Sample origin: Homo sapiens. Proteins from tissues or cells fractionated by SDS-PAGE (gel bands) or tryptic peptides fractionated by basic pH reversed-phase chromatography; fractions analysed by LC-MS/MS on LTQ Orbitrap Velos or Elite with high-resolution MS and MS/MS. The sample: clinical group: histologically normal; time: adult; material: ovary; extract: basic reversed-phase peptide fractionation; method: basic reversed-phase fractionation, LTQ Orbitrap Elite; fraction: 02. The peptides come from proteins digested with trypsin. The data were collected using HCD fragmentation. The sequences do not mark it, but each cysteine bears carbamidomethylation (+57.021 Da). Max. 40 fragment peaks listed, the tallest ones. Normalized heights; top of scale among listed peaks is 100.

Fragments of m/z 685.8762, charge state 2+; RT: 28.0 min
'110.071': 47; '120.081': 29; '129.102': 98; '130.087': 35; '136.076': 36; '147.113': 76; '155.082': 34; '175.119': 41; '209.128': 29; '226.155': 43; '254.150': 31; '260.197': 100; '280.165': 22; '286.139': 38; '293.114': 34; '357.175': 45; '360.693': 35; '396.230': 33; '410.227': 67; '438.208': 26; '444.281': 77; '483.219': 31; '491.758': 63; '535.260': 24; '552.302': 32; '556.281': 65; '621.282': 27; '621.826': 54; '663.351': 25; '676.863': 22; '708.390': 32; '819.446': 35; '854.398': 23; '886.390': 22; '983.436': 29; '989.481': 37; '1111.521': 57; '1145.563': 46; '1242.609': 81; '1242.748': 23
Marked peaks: 147.113 y_1 +K, 260.197 y_2 +L, 552.302 y_4 +YE, 708.390 y_6 +GV, 621.826 y_12^2, 226.155 b_2 +KP, 663.351 b_7, 360.693 b_8^2 +G, 819.446 b_9 +V, 410.227 b_9^2, 491.758 b_10^2 +Y, 556.281 b_11^2 +E, 129.102 y_1-18, 130.087 y_1-17, 209.128 b_2-17, 676.863 prec-18^2, 155.082 int. PG, 254.150 int. PGV, 293.114 int. YE, 535.260 int. PGVSGH, 110.071 Imm-H, 136.076 Imm-Y
Assignment: KPGVSGHGVYELK
Probability: 99%
Could also be: n/a
Molecular formula: C62H99N17O18
Theoretical neutral mass: 1369.7354 Da
Protein match: E3 ubiquitin-protein ligase UBR1 (UBR1, Q8IWV7)
Residues: 812-824
Species: Homo sapiens
Measured neutral mass: 1369.738 Da
Residues whose order the peaks leave open: G3-H7